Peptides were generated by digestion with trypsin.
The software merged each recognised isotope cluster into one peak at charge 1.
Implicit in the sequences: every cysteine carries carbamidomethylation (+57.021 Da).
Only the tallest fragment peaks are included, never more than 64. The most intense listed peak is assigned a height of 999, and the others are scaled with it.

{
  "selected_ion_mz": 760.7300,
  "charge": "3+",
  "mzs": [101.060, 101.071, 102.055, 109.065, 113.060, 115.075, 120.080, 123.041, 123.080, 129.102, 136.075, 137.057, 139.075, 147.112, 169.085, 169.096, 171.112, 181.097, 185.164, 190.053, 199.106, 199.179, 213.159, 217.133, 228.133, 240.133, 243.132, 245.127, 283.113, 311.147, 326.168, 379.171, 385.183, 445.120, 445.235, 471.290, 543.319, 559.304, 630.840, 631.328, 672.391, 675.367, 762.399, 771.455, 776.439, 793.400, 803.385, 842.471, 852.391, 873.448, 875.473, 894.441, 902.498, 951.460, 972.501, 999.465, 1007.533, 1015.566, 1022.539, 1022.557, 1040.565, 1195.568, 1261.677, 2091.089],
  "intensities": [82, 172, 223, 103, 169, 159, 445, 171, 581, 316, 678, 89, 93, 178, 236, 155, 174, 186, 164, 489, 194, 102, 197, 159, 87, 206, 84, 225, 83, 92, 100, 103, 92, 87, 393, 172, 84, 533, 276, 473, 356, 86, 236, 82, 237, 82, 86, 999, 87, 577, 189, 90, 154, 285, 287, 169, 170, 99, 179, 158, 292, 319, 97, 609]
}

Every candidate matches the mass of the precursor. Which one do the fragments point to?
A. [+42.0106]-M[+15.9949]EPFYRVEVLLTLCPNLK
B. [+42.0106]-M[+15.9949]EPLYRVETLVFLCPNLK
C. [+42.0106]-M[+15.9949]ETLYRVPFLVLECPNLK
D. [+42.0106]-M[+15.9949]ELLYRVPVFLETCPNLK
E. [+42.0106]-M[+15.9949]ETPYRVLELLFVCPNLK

Chosen: C ([+42.0106]-M[+15.9949]ETLYRVPFLVLECPNLK). b and y ions that find a matching peak: 4 for A, 4 for B, 9 for C, 4 for D and 4 for E.

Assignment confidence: almost certain, 99%
Peak labels: y1 +K 147.112; y4 +PNL 471.290; y5 +C 631.328; y7 +LE 873.448; y8 +V 972.501; b1 +[+42.0106]-M[+15.9949] 190.053; b6 852.391; b7 +V 951.460; b9 +PF 1195.568; y1-H2O 129.102; immonium E 102.055; immonium F 120.080; immonium Y 136.075